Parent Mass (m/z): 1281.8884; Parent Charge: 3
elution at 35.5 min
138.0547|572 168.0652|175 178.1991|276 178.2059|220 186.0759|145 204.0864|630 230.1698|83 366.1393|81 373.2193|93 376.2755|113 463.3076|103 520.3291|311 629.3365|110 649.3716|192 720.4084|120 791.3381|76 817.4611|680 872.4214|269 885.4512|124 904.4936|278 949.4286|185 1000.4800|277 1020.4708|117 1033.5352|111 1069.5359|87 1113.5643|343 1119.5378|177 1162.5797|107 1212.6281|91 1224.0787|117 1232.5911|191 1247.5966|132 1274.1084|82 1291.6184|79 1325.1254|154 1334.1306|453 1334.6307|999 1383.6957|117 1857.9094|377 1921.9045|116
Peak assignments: 376.2755 is y1 | 463.3076 is y2 | 520.3291 is y3 | 649.3716 is y4 | 720.4084 is y5 | 817.4611 is y6 | 904.4936 is y7 | 1033.5352 is y8 | 1162.5797 is y9 | 1291.6184 is y10 | 138.0547 is oxonium HexNAc fragment | 168.0652 is oxonium HexNAc-2H2O | 186.0759 is oxonium HexNAc-H2O | 204.0864 is oxonium HexNAc | 366.1393 is oxonium HexHexNAc | 1232.5911 is Y0(2+) | 1334.1306 is Y1(2+) | 230.1698 is cleaved tag | 1334.6307 is Y1(2+) isotope
Top candidate: [TMT6plex]-EN[Glycan:HexNAc2Hex6]GTDAVQEEEESPAEGSK[TMT6plex] with an M+1 precursor, 90%
Mods: a TMT 6/10/11-plex tag on the N-terminus, an N-glycan of composition HexNAc2Hex6 on N2 and a TMT 6/10/11-plex tag on K19
Chemical formula: C147[13C]8H250N26[15N]2O83
Intensity explained: 61%
Organism: Mus musculus
Measured neutral mass: 3842.643 Da (M+1 peak)
Order not fixed by the main ion series: E1-E9

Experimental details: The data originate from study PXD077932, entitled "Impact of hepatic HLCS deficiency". Species sampled: Mus musculus. Conditions of this sample: run type: fraction series; material: liver; genotype: Hlcs floxed; time: 24 h fasted; tmt mix: eGFP-injected control and iCre-injected Hlcs liver knockout; fraction: 22. The protein sample was treated with trypsin for digestion. Measured on Orbitrap Fusion Lumos (HCD).